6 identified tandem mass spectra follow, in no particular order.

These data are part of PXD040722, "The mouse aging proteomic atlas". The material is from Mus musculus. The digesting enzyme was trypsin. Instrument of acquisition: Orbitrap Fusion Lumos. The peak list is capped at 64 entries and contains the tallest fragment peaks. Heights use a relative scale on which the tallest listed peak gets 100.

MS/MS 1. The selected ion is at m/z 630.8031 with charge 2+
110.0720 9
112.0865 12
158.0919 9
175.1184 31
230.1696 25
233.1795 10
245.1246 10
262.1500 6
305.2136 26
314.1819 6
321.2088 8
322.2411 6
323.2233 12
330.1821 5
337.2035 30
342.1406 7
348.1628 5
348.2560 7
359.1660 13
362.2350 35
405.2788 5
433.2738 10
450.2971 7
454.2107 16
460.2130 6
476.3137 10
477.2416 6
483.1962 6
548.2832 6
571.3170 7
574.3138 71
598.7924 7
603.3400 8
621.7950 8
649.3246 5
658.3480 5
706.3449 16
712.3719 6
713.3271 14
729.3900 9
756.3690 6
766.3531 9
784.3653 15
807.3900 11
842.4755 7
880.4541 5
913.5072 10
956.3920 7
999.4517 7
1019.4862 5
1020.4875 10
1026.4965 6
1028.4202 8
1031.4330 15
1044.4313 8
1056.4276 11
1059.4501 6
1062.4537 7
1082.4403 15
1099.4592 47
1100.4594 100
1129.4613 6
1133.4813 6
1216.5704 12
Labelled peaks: 175.1184 (y1 +R) | 262.1500 (y2 +S) | 477.2416 (y4 +TN) | 548.2832 (y5 +A) | 649.3246 (y6 +T) | 706.3449 (y7 +G) | 807.3900 (y8 +T) | 454.2107 (b1 +[+304.2071]-C[+45.9877]) | 713.3271 (b4 +TGT) | 784.3653 (b5 +A) | 999.4517 (b7 +TN) | 158.0919 (y1-NH3) | 245.1246 (y2-NH3) | 359.1660 (y3-NH3) | 460.2130 (y4-NH3) | 766.3531 (b5-H2O) | 756.3690 (a5) | 621.7950 (precursor-H2O++) | 112.0865 (immonium R-NH3) | 305.2136 (cleaved tag)
Top hit: [+304.2071]-C[+45.9877]TGTATNSR
Posterior probability: 0.90
Next best: n/a

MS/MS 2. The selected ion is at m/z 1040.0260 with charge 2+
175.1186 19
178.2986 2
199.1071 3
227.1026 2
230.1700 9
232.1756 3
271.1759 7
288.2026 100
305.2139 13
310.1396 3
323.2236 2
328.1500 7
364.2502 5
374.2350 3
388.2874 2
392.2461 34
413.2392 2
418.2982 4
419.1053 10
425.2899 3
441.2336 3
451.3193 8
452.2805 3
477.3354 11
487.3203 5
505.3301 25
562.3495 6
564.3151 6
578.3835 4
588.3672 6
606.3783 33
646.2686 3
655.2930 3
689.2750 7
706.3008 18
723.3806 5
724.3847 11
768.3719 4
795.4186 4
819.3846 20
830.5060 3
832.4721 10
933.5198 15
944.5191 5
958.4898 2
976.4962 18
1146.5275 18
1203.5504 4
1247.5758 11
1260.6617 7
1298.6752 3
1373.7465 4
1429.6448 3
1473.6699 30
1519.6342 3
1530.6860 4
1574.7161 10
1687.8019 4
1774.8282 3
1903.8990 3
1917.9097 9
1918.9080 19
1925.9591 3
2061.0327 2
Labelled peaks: 175.1186 (y1 +R) | 288.2026 (y2 +I) | 706.3008 (y6) | 819.3846 (y7 +I) | 1146.5275 (y10 +PTE) | 1247.5758 (y11 +T) | 1473.6699 (y13 +PE) | 1574.7161 (y14 +T) | 1687.8019 (y15 +I) | 392.2461 (b1 +[+304.2071]-S) | 505.3301 (b2 +I) | 606.3783 (b3 +T) | 832.4721 (b5 +PE) | 933.5198 (b6 +T) | 1260.6617 (b9 +PTE) | 1373.7465 (b10 +I) | 271.1759 (y2-NH3) | 689.2750 (y6-NH3) | 487.3203 (b2-H2O) | 588.3672 (b3-H2O) | 364.2502 (a1) | 477.3354 (a2) | 578.3835 (a3) | 199.1071 (int. TP) | 227.1026 (int. PE) | 310.1396 (int. TPE-H2O) | 328.1500 (int. TPE) | 419.1053 (int. PC[+45.9877]GD) | 441.2336 (int. ITPE) | 655.2930 (int. PETPTE) | 305.2139 (cleaved tag)
Top hit: [+304.2071]-SITPETPTEIPC[+45.9877]GDIR
Posterior probability: 0.90
Next best: n/a

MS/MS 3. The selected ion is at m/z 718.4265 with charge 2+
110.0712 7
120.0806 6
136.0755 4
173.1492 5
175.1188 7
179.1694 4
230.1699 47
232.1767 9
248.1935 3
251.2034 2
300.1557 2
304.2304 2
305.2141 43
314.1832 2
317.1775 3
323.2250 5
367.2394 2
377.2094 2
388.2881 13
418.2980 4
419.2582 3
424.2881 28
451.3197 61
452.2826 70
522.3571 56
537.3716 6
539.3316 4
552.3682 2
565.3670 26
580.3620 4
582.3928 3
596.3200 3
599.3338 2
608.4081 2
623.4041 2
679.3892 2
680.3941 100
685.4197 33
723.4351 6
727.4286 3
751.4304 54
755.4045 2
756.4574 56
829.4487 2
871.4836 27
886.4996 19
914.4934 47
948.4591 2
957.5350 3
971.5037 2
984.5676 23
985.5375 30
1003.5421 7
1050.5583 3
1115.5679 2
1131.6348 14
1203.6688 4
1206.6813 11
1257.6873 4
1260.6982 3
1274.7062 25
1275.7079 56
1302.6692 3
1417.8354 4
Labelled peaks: 451.3197 (y1 +K[TMTpro]) | 522.3571 (y2 +A) | 685.4197 (y3 +Y) | 756.4574 (y4 +A) | 871.4836 (y5 +D) | 984.5676 (y6 +L) | 452.2826 (b1 +[TMTpro]-F) | 565.3670 (b2 +L) | 680.3941 (b3 +D) | 751.4304 (b4 +A) | 914.4934 (b5 +Y) | 985.5375 (b6 +A) | 424.2881 (a1) | 537.3716 (a2) | 723.4351 (a4) | 886.4996 (a5) | 957.5350 (a6) | 300.1557 (int. LDA) | 120.0806 (immonium F) | 136.0755 (immonium Y) | 305.2141 (cleaved tag)
Top hit: [TMTpro]-FLDAYAK[TMTpro]
Posterior probability: 0.99
Next best: n/a
Chemical formula: C56[13C]14H108N10[15N]4O17
Intensity explained: 70%
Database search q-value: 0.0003

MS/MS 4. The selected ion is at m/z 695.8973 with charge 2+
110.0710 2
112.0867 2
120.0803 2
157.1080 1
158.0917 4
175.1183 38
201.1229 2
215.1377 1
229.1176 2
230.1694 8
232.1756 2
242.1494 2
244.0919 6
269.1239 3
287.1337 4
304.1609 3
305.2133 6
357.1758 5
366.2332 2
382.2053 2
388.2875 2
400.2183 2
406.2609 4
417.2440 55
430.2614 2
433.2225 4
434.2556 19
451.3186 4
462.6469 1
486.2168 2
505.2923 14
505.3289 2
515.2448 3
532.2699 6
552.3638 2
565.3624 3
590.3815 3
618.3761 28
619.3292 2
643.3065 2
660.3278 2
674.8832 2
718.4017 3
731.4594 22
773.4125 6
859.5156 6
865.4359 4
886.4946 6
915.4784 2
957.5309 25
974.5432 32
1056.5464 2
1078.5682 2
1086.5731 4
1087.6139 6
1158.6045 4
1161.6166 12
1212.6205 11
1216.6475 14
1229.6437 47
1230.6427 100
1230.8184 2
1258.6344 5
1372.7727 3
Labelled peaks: 175.1183 (y1 +R) | 304.1609 (y2 +E) | 417.2440 (y3 +L) | 532.2699 (y4 +D) | 660.3278 (y5 +Q) | 773.4125 (y6 +I) | 886.4946 (y7 +L) | 957.5309 (y8 +A) | 434.2556 (b1 +[TMTpro]-E) | 505.2923 (b2 +A) | 618.3761 (b3 +L) | 731.4594 (b4 +I) | 859.5156 (b5 +Q) | 974.5432 (b6 +D) | 157.1080 (y1-H2O) | 158.0917 (y1-NH3) | 287.1337 (y2-NH3) | 400.2183 (y3-NH3) | 515.2448 (y4-NH3) | 643.3065 (y5-NH3) | 406.2609 (a1) | 590.3815 (a3) | 201.1229 (int. DL-CO) | 229.1176 (int. DL) | 242.1494 (int. IQ) | 244.0919 (int. QD) | 357.1758 (int. IQD) | 486.2168 (int. QDLE) | 112.0867 (immonium R-NH3) | 305.2133 (cleaved tag)
Top hit: [TMTpro]-EALIQDLER
Posterior probability: 0.99
Next best: n/a
Chemical formula: C54[13C]7H104N14[15N]2O20
Intensity explained: 54%
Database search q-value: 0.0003

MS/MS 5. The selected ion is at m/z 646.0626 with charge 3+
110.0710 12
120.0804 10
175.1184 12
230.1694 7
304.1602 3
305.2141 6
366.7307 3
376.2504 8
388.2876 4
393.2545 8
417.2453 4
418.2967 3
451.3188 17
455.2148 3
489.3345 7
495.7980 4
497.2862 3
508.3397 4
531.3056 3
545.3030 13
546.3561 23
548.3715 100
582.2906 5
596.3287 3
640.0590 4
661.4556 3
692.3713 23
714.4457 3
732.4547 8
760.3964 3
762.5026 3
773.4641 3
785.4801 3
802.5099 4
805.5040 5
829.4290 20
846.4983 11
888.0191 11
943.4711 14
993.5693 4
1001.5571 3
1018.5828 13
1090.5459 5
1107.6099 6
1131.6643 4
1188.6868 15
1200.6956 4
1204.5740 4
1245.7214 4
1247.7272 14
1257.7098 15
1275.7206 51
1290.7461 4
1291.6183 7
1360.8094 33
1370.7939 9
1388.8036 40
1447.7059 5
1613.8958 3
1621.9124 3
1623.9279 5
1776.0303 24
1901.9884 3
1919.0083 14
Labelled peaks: 451.3188 (y1 +K[TMTpro]) | 548.3715 (y2 +P) | 661.4556 (y3 +L) | 805.5040 (y5 +GS) | 418.2967 (b1 +[TMTpro]-L) | 802.5099 (b4 +RVE) | 1018.5828 (b6 +SE) | 1131.6643 (b7 +L) | 1188.6868 (b8 +G) | 1275.7206 (b9 +S) | 1388.8036 (b10 +L) | 785.4801 (b4-NH3) | 1001.5571 (b6-NH3) | 1257.7098 (b9-H2O) | 1370.7939 (b10-H2O) | 1247.7272 (a9) | 1360.8094 (a10) | 640.0590 (precursor-H2O+++) | 305.2141 (cleaved tag)
Top hit: [TMTpro]-LRVESELGSLPK[TMTpro]
Posterior probability: 0.99
Next best: n/a
Chemical formula: C74[13C]14H152N18[15N]4O25
Intensity explained: 51%
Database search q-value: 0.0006

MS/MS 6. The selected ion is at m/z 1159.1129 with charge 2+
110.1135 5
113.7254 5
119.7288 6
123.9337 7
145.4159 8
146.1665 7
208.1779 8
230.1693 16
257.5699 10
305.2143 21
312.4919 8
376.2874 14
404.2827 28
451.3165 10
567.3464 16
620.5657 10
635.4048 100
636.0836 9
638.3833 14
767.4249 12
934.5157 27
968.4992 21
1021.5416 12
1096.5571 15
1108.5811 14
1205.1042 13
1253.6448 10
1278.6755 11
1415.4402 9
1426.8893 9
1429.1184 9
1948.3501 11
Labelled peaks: 451.3165 (y1 +K[TMTpro]) | 635.4048 (y3 +PS) | 934.5157 (y6 +PSD) | 1021.5416 (y7 +S) | 1108.5811 (y8 +S) | 1278.6755 (y10 +GL) | 404.2827 (b1 +[TMTpro]-V) | 567.3464 (b2 +Y) | 638.3833 (b3 +A) | 767.4249 (b4 +E) | 968.4992 (b6 +NS) | 1096.5571 (b8 +AG) | 376.2874 (a1) | 305.2143 (cleaved tag)
Top hit: [TMTpro]-VYAENSAGLSSPSDPSK[TMTpro]
Posterior probability: 0.99
Next best: n/a
Chemical formula: C88[13C]14H163N21[15N]4O35
Intensity explained: 66%
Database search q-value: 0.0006